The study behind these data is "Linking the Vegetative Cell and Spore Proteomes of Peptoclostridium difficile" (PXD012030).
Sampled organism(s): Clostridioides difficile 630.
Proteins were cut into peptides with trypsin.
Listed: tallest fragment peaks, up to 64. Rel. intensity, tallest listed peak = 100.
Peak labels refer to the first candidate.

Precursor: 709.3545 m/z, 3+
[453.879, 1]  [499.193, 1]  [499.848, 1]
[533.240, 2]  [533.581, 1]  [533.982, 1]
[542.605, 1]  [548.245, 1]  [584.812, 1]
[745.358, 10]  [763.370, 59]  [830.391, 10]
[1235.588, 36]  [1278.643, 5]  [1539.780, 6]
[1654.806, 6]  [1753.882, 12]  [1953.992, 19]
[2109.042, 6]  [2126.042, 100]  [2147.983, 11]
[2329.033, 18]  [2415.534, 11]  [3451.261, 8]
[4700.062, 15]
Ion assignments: 763.370 is y7, 1539.780 is y13, 1654.806 is y14, 1753.882 is y15, 1953.992 is y17, 830.391 is b8, 1235.588 is b11, 745.358 is y7-H2O, 1278.643 is y11-H2O, 2126.042 is p
Top hit: GDTVVDKDEYIKPGTTMEK, 90%
Precursor mass error: +7.9 ppm | Explained intensity: 76% | Bond coverage: 7 of 18 | Organism: Clostridioides difficile | Measured neutral mass: 2125.042 Da